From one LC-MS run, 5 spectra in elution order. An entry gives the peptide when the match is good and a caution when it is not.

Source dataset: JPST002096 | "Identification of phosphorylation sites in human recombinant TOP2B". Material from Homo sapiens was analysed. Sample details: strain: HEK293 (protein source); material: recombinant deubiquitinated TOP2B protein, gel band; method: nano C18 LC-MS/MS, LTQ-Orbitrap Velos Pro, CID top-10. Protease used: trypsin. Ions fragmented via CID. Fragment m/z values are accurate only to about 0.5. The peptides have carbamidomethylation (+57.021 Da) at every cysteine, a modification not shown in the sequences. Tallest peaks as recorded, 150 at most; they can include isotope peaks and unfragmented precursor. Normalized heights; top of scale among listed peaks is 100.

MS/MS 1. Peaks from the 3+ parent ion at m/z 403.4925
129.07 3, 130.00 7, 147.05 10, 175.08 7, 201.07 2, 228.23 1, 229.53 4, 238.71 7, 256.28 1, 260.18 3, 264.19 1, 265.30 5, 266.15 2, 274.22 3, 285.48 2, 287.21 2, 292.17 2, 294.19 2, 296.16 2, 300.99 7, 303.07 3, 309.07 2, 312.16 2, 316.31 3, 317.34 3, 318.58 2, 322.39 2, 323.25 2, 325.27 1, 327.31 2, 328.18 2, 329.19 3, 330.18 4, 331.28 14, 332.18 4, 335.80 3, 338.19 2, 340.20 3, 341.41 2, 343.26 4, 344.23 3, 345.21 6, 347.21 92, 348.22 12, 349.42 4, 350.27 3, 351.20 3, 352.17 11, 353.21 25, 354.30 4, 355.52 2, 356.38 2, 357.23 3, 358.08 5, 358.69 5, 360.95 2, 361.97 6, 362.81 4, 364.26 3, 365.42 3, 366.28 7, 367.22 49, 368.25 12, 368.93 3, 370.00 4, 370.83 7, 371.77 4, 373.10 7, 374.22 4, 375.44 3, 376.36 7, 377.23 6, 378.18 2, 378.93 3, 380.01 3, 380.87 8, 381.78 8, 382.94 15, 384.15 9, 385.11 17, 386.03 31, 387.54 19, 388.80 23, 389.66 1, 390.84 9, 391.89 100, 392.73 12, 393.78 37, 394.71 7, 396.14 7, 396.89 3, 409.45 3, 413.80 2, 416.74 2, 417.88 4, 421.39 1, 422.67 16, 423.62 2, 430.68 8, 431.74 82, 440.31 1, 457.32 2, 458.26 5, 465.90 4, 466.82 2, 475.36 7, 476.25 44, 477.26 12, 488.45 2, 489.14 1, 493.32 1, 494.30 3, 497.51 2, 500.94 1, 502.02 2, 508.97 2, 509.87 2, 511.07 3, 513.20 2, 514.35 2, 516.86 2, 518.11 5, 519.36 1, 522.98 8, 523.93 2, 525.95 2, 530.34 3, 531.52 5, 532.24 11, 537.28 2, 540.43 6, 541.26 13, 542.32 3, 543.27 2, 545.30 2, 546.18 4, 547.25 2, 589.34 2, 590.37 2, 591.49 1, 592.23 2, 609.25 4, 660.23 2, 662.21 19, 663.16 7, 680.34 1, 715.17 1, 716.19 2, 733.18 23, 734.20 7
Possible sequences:
1) KSYDDAESLK and an iron(III) ion in place of three protons (+52.911 Da), position not fixed by the fragments, probability 0.85
Organism: Homo sapiens
Assigned peaks:
147.05: y1
260.18: y2
347.21: y3
367.22: b6(2+)
422.67: b7-18(2+)
431.74: b7(2+)
476.25: y4
477.26: y4 isotope
662.21: b5 or y6
733.18: b6
734.20: b6 isotope

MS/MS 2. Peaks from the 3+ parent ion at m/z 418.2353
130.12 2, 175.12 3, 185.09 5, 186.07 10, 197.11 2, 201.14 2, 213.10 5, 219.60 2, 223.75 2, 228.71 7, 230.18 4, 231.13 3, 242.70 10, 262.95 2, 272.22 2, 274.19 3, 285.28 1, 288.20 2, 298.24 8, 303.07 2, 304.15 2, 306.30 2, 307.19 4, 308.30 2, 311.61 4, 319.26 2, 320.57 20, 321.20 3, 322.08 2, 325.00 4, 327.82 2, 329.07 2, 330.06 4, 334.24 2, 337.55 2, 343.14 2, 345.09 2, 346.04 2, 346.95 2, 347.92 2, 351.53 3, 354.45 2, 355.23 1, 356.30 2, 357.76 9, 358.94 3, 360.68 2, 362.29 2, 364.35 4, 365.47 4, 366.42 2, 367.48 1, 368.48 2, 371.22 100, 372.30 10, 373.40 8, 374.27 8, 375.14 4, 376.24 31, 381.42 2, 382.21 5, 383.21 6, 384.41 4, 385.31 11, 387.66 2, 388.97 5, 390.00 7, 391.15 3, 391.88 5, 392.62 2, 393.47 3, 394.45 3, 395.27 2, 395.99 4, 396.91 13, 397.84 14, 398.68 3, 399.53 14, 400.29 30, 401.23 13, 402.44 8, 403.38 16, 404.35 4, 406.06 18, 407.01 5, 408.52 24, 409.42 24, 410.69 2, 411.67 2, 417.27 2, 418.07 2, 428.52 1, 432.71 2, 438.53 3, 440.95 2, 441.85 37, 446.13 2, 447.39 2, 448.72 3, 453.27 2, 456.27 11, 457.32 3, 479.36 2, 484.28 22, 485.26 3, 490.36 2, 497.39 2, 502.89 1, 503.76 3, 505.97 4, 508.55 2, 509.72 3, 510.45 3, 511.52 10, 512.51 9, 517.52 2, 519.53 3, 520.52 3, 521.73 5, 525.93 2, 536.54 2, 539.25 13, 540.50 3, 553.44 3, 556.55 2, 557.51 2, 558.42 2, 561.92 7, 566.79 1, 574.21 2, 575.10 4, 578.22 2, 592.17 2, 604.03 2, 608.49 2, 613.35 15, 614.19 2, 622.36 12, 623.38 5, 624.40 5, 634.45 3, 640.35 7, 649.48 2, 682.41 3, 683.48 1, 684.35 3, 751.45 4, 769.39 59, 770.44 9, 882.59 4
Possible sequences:
1) NTVE(-h2o)ITELPVR, probability 0.60
2) NT(-h2o)VEITELPVR, probability 0.25
Localization is not certain.
Organism: Homo sapiens
Assigned peaks under the best match:
175.12: y1
186.07: y3(2+)
242.70: y4(2+)
274.19: y2
320.57: b6(2+)
357.76: y6(2+)
371.22: y3
372.30: y3 isotope
376.24: b7-18(2+)
385.31: b7(2+)
441.85: b8(2+)
484.28: y4
485.26: y4 isotope
539.25: b5
613.35: y5
614.19: y5 isotope
640.35: b6
769.39: b7
770.44: b7 isotope

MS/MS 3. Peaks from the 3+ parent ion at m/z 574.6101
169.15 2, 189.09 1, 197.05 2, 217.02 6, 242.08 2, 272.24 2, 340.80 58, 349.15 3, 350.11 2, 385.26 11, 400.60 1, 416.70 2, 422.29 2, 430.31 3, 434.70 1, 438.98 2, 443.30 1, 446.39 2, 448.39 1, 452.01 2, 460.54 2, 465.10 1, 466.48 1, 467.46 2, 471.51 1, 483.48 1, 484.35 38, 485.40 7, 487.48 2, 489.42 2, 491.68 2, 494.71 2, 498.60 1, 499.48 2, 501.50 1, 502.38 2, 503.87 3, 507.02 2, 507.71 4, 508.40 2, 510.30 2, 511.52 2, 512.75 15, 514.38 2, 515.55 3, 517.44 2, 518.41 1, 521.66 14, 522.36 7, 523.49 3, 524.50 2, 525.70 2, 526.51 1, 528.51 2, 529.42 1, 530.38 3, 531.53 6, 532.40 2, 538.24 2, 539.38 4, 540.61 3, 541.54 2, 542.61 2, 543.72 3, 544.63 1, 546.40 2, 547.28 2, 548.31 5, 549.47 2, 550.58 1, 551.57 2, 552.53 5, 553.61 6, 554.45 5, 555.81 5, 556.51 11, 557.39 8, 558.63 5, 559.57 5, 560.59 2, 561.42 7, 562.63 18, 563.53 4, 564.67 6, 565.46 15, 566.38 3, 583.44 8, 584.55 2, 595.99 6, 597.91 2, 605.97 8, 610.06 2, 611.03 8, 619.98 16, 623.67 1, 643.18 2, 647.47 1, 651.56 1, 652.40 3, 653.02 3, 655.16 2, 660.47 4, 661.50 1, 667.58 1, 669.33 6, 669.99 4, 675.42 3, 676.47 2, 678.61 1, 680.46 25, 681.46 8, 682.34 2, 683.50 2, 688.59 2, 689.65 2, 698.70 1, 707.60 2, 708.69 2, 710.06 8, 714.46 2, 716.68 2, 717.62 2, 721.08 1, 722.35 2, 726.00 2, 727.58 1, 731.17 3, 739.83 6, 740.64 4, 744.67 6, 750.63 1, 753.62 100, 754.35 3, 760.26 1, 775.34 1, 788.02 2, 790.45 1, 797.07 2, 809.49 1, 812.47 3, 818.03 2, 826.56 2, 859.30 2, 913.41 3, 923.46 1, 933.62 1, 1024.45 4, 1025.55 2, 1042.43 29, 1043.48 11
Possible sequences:
1) SESDLEETEPVVIPR with a sodium ion in place of a proton (+21.982 Da); the site is not settled, probability 0.90
Organism: Homo sapiens
Assigned peaks:
217.02: b2
272.24: y2
340.80: y6(2+)
385.26: y3
484.35: y4
485.40: y4 isotope
512.75: b9-18(2+)
521.66: b9(2+)
565.46: y5-18
583.44: y5
584.55: y5 isotope
611.03: b11-18(2+)
619.98: b11(2+)
669.33: b12(2+)
680.46: y6
681.46: y6 isotope
753.62: y13(2+)
812.47: b7
913.41: b8
1024.45: b9-18
1025.55: b9-18 isotope
1042.43: b9
1043.48: b9 isotope

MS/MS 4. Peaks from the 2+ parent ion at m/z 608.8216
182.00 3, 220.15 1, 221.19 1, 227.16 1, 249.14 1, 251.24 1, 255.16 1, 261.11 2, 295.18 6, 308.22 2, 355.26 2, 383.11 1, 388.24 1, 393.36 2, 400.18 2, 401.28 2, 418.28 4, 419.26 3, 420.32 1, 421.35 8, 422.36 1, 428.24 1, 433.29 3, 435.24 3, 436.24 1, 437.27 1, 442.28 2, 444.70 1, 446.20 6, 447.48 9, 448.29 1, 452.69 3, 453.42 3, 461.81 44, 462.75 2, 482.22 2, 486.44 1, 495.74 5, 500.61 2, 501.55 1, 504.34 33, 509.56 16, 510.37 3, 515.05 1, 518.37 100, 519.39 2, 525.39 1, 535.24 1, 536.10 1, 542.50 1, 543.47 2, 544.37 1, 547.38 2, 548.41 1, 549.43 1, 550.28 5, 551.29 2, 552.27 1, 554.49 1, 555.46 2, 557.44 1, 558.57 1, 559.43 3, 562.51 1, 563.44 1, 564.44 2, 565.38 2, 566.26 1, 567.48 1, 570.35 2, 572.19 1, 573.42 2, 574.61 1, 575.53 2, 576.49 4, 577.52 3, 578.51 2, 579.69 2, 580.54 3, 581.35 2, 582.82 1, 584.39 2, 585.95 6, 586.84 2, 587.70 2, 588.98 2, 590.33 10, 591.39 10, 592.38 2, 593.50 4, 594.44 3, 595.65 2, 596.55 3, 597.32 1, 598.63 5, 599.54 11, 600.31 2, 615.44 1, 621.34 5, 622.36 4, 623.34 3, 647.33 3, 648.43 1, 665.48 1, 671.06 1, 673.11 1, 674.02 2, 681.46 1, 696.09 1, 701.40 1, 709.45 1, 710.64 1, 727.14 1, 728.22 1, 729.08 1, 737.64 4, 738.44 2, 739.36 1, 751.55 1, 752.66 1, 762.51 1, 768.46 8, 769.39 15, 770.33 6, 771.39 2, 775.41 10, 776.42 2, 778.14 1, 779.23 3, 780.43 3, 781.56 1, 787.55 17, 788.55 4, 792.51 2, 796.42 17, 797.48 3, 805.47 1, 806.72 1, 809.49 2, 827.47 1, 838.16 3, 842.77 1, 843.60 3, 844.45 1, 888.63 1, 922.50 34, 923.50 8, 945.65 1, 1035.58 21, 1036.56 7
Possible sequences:
1) LHGLPEQFLY, probability 0.99
PTMs: none; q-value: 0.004; Organism: Homo sapiens; Termini: one end was not made by the enzyme
Assigned peaks:
295.18: y2
393.36: a4
421.35: b4
422.36: b4 isotope
442.28: y3
461.81: b8(2+)
518.37: b5
519.39: b5 isotope
570.35: y4
599.54: precursor-18(2+)
647.33: b6
648.43: b6 isotope
775.41: b7
776.42: b7 isotope
796.42: y6
797.48: y6 isotope
922.50: b8
923.50: b8 isotope
1035.58: b9
1036.56: b9 isotope

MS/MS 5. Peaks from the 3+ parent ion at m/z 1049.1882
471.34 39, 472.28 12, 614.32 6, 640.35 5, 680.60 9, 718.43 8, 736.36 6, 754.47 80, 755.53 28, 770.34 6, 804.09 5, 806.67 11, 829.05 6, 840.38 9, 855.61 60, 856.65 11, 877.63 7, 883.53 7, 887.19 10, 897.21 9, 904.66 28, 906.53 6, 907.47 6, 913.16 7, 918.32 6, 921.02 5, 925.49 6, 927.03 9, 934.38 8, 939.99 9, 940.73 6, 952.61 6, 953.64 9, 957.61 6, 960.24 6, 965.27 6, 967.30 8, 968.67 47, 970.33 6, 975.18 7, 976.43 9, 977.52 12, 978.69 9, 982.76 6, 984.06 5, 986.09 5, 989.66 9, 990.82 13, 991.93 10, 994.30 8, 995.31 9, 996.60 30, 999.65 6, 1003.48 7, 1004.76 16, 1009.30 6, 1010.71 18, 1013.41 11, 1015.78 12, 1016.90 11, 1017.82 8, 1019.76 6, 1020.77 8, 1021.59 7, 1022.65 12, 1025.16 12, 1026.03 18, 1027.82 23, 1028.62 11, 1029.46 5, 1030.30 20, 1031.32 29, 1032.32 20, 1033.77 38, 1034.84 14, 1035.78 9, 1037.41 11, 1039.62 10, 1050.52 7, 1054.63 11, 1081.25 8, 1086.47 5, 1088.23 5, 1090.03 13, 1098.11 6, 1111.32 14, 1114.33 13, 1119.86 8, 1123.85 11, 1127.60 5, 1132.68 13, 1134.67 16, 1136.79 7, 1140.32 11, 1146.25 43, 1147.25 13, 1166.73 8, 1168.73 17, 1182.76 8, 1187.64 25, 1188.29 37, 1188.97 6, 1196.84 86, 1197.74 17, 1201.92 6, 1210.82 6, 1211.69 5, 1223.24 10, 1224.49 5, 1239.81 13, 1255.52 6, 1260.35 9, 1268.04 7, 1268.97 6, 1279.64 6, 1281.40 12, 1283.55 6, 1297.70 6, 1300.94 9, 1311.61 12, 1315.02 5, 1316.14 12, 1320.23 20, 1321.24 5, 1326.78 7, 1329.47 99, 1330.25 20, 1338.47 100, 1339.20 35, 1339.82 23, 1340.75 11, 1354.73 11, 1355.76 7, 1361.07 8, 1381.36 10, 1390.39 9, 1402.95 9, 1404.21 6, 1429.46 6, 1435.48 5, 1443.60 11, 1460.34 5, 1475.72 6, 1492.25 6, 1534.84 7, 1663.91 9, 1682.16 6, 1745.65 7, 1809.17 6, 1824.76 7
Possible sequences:
1) VKVEFDEEFSGAPVEGAGEEALTPSVPINK, probability 0.99
PTMs: none; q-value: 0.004; Organism: Homo sapiens; Termini: one end was not made by the enzyme
Assigned peaks:
471.34: y4
472.28: y4 isotope
718.43: b6
754.47: y7
755.53: y7 isotope
806.67: y16(2+)
855.61: y8
856.65: y8 isotope
904.66: y18(2+)
939.99: y19(2+)
968.67: y9
976.43: b8
989.66: b19(2+)
1022.65: y10-17
1039.62: y10
1146.25: b22(2+)
1168.73: y11
1187.64: b23-18(2+)
1196.84: b23(2+)
1297.70: y12
1329.47: b26-18(2+)
1338.47: b26(2+)
1354.73: y13
1355.76: y13 isotope
1443.60: b28(2+)
1534.84: b14
1663.91: b15